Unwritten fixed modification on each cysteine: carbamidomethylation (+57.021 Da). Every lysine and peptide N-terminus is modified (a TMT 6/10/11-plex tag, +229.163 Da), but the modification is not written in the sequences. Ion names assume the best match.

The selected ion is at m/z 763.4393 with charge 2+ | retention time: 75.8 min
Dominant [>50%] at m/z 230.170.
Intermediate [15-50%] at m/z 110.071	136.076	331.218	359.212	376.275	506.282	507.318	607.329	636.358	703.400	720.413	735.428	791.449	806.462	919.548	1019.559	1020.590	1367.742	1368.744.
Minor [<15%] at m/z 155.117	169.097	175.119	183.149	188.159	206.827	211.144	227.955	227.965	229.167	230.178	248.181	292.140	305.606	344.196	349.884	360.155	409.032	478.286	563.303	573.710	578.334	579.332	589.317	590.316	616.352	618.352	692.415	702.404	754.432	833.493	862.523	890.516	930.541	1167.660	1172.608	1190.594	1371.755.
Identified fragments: y1 = 376.275, y2 = 507.318, y3 = 636.358, y4 = 735.428, y5 = 806.462, y6 = 919.548, y7 = 1020.590, y8 = 1167.660, b1 = 359.212, b2 = 506.282, b3 = 607.329, b4 = 720.413, b5 = 791.449, b6 = 890.516, b7 = 1019.559, y3-H2O = 618.352, b3-H2O = 589.317, b4-H2O = 702.404, a1 = 331.218, a2 = 478.286, a3 = 579.332, a4 = 692.415, a6 = 862.523, precursor-H2O^2+ = 754.432, cleaved tag = 230.170
Possible sequences: {"EFTLAVEMK": "confident, 99%"}
Modified residues: only the fixed ones
Elemental formula: C64[13C]8H118N12[15N]2O19S
Monoisotopic mass: 1524.8627 Da
Intensity explained: 65%
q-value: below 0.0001
From protein: Prohibitin 1 (Phb1, P24156)
Position in protein: 178-186
Species: Drosophila melanogaster

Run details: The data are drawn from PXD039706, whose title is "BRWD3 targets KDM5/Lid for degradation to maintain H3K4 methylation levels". Taxon: Drosophila melanogaster. Proteolysis was carried out with trypsin. Mass spectrometer Orbitrap Fusion, fragmentation HCD.